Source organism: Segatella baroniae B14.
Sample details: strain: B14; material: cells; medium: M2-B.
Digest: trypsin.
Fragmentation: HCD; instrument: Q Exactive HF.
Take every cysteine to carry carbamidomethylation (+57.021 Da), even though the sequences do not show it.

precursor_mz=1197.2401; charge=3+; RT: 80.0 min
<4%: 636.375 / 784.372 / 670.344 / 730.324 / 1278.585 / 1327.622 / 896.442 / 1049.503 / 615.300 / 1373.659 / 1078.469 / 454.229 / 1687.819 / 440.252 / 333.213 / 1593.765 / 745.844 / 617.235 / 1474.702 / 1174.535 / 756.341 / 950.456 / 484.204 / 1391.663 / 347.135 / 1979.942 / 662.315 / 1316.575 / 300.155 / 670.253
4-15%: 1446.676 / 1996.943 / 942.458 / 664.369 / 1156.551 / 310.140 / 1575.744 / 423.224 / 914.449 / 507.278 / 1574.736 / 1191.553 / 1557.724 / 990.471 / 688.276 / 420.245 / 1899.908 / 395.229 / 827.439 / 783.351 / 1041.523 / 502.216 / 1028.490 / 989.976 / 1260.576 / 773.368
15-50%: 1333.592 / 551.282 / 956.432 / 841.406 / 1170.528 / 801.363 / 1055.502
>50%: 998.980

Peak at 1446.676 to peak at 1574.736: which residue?
Observed 128.060, residue mass 128.059, matched to glutamine (Q).

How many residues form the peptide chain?
33 amino acid residues.

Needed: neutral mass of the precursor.
The calculation (m/z − 1.00728) × 3 returns 3588.698 Da.

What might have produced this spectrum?
LADSDEGLINYSLTTPPDIQIYDVDGNYSSVSK, near certain

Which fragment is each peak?
300.155 -> b3; 310.140 -> internal-PPD; 333.213 -> y3; 420.245 -> y4; 423.224 -> internal-PPDI; 454.229 -> internal-PDIQ; 484.204 -> b5-H2O; 502.216 -> b5; 507.278 -> y5; 551.282 -> internal-PPDIQ; 664.369 -> internal-PPDIQI; 670.344 -> y6; 688.276 -> b7; 773.368 -> a8; 783.351 -> b8-H2O; 801.363 -> b8; 841.406 -> y8; 896.442 -> b9-H2O; 914.449 -> b9; 950.456 -> y17^2; 956.432 -> y9; 989.976 -> y18-H2O^2; 990.471 -> y18-NH3^2; 998.980 -> y18^2; 1028.490 -> b10; 1049.503 -> y19^2; 1055.502 -> y10; 1170.528 -> y11; 1174.535 -> b11-NH3; 1191.553 -> b11; 1260.576 -> b12-H2O; 1278.585 -> b12; 1316.575 -> y12-NH3; 1333.592 -> y12; 1373.659 -> b13-H2O; 1391.663 -> b13; 1446.676 -> y13; 1474.702 -> b14-H2O; 1574.736 -> y14; 1575.744 -> b15-H2O; 1593.765 -> b15; 1687.819 -> y15; 1899.908 -> y17; 1996.943 -> y18